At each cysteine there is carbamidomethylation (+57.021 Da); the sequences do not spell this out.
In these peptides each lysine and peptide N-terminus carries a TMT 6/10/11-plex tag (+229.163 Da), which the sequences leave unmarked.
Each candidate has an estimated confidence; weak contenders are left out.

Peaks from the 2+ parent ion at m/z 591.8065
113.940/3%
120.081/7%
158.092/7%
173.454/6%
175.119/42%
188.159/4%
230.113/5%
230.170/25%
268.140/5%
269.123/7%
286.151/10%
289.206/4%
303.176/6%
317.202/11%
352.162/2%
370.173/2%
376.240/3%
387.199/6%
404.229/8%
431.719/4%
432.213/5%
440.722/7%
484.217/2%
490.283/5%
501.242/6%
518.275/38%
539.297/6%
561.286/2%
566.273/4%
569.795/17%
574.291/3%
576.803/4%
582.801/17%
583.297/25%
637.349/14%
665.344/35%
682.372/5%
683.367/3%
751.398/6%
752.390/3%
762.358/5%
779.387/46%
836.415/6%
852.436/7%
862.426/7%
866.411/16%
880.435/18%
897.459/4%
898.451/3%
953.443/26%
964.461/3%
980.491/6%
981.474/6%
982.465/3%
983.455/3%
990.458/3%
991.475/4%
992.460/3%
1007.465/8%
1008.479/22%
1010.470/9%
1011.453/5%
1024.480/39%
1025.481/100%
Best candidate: SSNFNTQR
Assignment confidence: almost certain, 99%
PTMs: only the fixed ones
Calculated mass: 1181.5992 Da
Error: -0.6 ppm
Bonds covered: 7 of 7
Stretches of unproven order: none
Peaks accounted for:
F immonium	120.081
y1-NH3	158.092
y1	175.119
TQ internal	230.113
tag ion	230.170
y2-NH3	286.151
a1	289.206
y2	303.176
b1	317.202
a2	376.240
y3-NH3	387.199
b2	404.229
a3	490.283
b3	518.275
precursor-H2O++	582.801
precursor-NH3++	583.297
a4	637.349
b4	665.344
a5	751.398
b5-NH3	762.358
b5	779.387
a6	852.436
b6-H2O	862.426
y7	866.411
b6	880.435
b7-NH3	991.475

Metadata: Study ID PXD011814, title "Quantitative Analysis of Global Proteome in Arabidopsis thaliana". Sample species: Arabidopsis thaliana. Experimental condition: material: seedling. Enzymatic digestion was performed using trypsin. Instrument: Q Exactive (fragmentation by HCD).